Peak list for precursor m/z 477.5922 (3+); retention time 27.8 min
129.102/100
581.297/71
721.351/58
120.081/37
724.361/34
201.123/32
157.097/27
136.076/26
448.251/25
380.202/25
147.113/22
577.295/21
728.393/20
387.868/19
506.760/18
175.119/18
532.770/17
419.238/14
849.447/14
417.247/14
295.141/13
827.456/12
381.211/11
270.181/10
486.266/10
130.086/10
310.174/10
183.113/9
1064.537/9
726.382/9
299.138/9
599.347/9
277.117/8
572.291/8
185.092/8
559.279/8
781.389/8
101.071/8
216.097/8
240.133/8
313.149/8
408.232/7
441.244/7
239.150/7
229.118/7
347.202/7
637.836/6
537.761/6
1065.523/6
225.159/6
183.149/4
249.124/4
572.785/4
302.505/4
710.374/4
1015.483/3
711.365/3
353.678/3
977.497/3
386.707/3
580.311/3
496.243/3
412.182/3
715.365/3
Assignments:
ion	m/z
y1	147.113
y2	310.174
y3	381.211
y4	496.243
y6	721.351
y7	849.447
y8	977.497
y9	1064.537
y9^2	532.770
y10^2	581.297
y10^3	387.868
y11^2	637.836
b2	157.097
b3	270.181
y1-NH3	130.086
y10-H2O^2	572.291
y10-NH3^2	572.785
b7-NH3^2	347.202
a2	129.102
internal PS	185.092
internal SQ	216.097
internal PSQ-H2O	295.141
internal PSQ	313.149
internal PQDA	412.182
internal PSQK	441.244
Imm-Q	101.071
Imm-Y	136.076
Top candidate: GVIPSQKPQDAYK [0.99]
Modified residues: none
Elemental formula: C64H103N17O20
Calculated monoisotopic mass: 1429.7565 Da
Matched intensity: 54%
Backbone bonds with an ion: 10 of 12
Species: Nasonia vitripennis
Precursor neutral mass: 1429.755 Da

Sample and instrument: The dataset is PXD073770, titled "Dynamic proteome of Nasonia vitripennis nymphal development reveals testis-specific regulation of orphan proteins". The biological material was derived from Nasonia vitripennis. The sample was digested using trypsin. The experiment used Q Exactive HF as its mass spectrometer.